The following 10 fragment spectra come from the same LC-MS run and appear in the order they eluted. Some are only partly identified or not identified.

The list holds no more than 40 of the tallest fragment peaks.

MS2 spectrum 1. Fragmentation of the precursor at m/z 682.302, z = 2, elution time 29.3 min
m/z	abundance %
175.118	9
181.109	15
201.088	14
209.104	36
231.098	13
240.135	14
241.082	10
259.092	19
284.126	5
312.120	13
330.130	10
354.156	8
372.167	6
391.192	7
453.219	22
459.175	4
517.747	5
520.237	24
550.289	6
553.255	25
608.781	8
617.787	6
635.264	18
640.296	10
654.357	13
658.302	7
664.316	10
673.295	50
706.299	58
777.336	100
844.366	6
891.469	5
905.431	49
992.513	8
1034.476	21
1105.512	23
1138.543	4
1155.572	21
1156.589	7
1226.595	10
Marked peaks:
- y1 +R, 175.118
- y3 +SE, 391.192
- y4 +E, 520.237
- y5 +D, 635.264
- y6 +A, 706.299
- y7 +A, 777.336
- y8 +K, 905.431
- y8(2+), 453.219
- y9 +E, 1034.476
- y9(2+), 517.747
- y10 +A, 1105.512
- y10(2+), 553.255
- y11(2+) +E, 617.787
- b2 +EE, 259.092
- b3 +A, 330.130
- b4 +E, 459.175
- b6 +KA, 658.302
- b8 +AD, 844.366
- y11-H2O(2+), 608.781
- b2-H2O, 241.082
- b3-H2O, 312.120
- b6-H2O, 640.296
- a2, 231.098
- p-H2O(2+), 673.295
- int(EA), 201.088
Assignment: EEAEKAADESER
Probability: 99%
Lower-ranked matches: none

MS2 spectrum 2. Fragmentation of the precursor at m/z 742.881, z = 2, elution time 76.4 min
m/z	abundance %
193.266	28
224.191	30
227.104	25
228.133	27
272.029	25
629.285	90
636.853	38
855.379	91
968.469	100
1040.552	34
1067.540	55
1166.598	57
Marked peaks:
- b5, 629.285
- b7 +PE, 855.379
- b8 +I, 968.469
- b9 +V, 1067.540
- b10 +V, 1166.598
- int(VQ), 228.133
Assignment: RDIEDPEIVVQAT
Probability: 90%
Lower-ranked matches: none

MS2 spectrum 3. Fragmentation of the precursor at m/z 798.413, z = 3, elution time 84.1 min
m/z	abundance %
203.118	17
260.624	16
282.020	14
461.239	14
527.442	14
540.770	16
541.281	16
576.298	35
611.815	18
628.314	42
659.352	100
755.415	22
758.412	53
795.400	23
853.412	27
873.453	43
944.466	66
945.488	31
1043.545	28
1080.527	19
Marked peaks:
- y6, 659.352
- y7 +V, 758.412
- y8 +D, 873.453
- y9 +A, 944.466
- y10 +V, 1043.545
- b5, 628.314
- b7 +PQ, 853.412
- b9 +VQ, 1080.527
- b9(2+), 540.770
- b10(2+) +A, 576.298
- b11(2+) +A, 611.815
Assignment: TFHLEPQVQAAQVADVPATSQR
Probability: 90%
Lower-ranked matches: none

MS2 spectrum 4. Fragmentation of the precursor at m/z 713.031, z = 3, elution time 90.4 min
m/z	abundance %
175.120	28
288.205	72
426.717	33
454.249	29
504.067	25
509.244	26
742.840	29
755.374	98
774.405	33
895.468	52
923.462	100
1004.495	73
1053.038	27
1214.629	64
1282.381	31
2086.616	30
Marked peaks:
- y1 +R, 175.120
- y2 +L, 288.205
- y6, 774.405
- y8 +TE, 1004.495
- y10 +PL, 1214.629
- b7, 755.374
- b8(2+) +P, 426.717
- b9 +A, 923.462
- a9, 895.468
Assignment: RDLSPEGPAPLTEEELDLR
Probability: 90%
Lower-ranked matches: none

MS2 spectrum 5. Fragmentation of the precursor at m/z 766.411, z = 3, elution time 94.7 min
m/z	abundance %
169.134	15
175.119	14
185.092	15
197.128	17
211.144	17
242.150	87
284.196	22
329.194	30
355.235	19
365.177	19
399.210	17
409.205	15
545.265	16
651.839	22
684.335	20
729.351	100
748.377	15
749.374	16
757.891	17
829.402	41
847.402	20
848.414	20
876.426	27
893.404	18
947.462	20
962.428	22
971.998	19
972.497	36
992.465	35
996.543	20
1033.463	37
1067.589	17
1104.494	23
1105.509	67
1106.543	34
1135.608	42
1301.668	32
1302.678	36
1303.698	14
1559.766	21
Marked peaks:
- y1 +R, 175.119
- y3 +PG, 329.194
- y5 +SE, 545.265
- y7 +PS, 729.351
- y7(2+), 365.177
- y8 +F, 876.426
- y9 +A, 947.462
- y15, 1559.766
- y19(2+), 971.998
- b2 +LQ, 242.150
- b3 +I, 355.235
- y19(2+) 13C, 972.497
Assignment: LQIPGTKPVSSELAFPSSEPGR
Probability: 90%
Lower-ranked matches: none

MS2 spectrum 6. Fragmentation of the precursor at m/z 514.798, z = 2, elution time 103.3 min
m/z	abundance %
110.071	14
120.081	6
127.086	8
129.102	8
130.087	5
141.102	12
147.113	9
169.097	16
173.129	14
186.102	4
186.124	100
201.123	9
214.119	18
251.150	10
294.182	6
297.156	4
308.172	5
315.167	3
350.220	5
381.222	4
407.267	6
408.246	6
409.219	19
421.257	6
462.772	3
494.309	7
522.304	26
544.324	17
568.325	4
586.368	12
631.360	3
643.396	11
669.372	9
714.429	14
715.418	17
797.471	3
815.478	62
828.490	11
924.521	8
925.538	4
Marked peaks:
- y1 +K, 147.113
- y2 +F, 294.182
- y3 +L, 407.267
- y4 +H, 544.324
- y5 +V, 643.396
- y6 +A, 714.429
- y7 +T, 815.478
- y7(2+), 408.246
- b2 +NV, 214.119
- b3 +T, 315.167
- y1-H2O, 129.102
- y1-NH3, 130.087
- y7-H2O, 797.471
- b3-H2O, 297.156
- a2, 186.124
- int(VT-CO), 173.129
- int(VT), 201.123
- int(HL), 251.150
- int(AVH), 308.172
- int(VHL), 350.220
- int(TAVH), 409.219
- int(AVHL), 421.257
- immonium H, 110.071
- immonium F, 120.081
Assignment: NVTAVHLFK
Probability: 99%
Lower-ranked matches: none

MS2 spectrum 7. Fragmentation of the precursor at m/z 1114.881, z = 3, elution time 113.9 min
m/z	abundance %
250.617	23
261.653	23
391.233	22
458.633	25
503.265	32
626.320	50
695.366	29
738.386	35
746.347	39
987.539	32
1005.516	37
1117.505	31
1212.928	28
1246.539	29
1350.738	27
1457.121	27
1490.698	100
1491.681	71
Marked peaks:
- y6, 738.386
- y9 +YES, 1117.505
- y10 +E, 1246.539
- y12 +PF, 1490.698
- b10, 1005.516
- b10(2+), 503.265
- b12(2+) +VM(ox), 626.320
- b10-H2O, 987.539
Assignment: GAVLHSEPLTVM(ox)VLTATDPFEYESPEHEVK with an M+1 precursor
Probability: 60%
Lower-ranked matches: none

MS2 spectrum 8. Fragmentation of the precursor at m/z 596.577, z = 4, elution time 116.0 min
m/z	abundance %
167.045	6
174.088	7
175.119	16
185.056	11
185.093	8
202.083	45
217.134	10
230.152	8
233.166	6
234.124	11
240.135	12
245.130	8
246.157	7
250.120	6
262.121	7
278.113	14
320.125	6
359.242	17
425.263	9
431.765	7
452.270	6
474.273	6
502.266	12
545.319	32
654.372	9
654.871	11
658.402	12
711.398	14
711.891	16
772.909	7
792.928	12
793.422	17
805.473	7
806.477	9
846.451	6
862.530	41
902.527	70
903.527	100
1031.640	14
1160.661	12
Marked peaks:
- y1 +R, 175.119
- y3 +LH, 425.263
- y7, 862.530
- y7(2+), 431.765
- b2 +SP, 185.093
- b5 +IGF, 502.266
- a5, 474.273
Assignment: SPIGFPDTTDFLTKPNIILHR with an M+1 precursor
Probability: 80%
Lower-ranked matches: none

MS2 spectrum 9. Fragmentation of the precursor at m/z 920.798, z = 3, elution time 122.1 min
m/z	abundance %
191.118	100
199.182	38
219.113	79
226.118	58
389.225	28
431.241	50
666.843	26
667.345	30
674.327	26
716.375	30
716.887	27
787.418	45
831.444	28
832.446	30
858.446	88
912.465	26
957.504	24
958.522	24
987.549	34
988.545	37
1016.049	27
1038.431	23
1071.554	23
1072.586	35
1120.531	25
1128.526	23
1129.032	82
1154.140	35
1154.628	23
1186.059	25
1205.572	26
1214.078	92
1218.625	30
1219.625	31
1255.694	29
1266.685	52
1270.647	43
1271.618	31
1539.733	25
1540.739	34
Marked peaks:
- y3 +HFK, 431.241
- y5 +QD, 674.327
- y6 +L, 787.418
- y7 +A, 858.446
- y8 +V, 957.504
- y9 +N, 1071.554
- y10 +F, 1218.625
- y20(2+), 1128.526
- b2 +AF, 219.113
- b4 +IG, 389.225
- b15, 1539.733
- a2, 191.118
- y20(2+) 13C, 1129.032
- y10 13C, 1219.625
- b15 13C, 1540.739
Assignment: AFIGLGFGDRGDAFDFNVALQDHFK with an M+3 precursor
Probability: 85%
Lower-ranked matches: none

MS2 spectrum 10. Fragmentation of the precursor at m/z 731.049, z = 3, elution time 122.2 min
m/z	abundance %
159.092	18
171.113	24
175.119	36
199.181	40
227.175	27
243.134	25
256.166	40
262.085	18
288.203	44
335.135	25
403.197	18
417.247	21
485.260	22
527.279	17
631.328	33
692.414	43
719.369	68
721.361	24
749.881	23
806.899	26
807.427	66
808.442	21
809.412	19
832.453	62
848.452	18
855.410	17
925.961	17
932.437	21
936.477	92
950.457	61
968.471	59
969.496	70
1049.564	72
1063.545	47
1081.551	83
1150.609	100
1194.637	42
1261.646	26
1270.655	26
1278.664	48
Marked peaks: none
Assignment: no reliable match

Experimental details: The analysed material came from Mus musculus. Enzyme used for proteolysis: trypsin. Fragmentation was carried out by HCD, with Orbitrap Exploris 480 as the instrument.